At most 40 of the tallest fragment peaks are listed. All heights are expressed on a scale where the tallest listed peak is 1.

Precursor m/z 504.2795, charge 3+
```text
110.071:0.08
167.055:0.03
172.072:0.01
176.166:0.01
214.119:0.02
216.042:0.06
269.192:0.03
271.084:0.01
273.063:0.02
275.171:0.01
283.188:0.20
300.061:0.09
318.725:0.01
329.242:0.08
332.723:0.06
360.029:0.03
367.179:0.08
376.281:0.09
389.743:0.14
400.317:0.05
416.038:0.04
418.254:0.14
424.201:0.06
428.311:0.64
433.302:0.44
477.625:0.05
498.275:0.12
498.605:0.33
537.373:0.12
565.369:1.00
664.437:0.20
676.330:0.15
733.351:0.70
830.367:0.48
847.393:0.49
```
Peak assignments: b3 at 565.369; y4 at 733.351; b2 at 428.311; y5 at 847.393; y5-NH3 at 830.367; y2 at 433.302; precursor-NH3^3+ at 498.605; b3^2+ at 283.188; b4 at 664.437; y3 at 676.330; b5^2+ at 389.743; b6^2+ at 418.254; a3 at 537.373; precursor-H2O^3+ at 498.275; y1 at 376.281; Imm-H at 110.071; y4^2+ at 367.179; b1 at 329.242; b4^2+ at 332.723; Imm-Y(ph) at 216.042; y5^2+ at 424.201; a2 at 400.317; int VN at 214.119; int NG at 172.072
Sequence: (tmt)-VVHVNGY(ph)GK(tmt) [secure, 99%]
Modifications: a TMT 6/10/11-plex tag on the N-terminus, phosphorylation on Y7 and a TMT 6/10/11-plex tag on K9; Molecular formula: C60[13C]8H110N15[15N]2O19P; Bond coverage: 8 of 8; From protein: Dihydrolipoyl dehydrogenase, mitochondrial (DLD, P09622); Organism: Homo sapiens; Neutral mass: 1509.817 Da

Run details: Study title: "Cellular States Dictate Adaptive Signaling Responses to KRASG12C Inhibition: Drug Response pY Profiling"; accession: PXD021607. Origin (species): Homo sapiens. Sample details: material: KRAS G12C lung cancer cell lines; genotype: KRAS G12C; extract: phosphotyrosine peptide enrichment (anti-pY-1000 and IMAC). The proteins had been digested by trypsin. Note that the instrument was Q Exactive.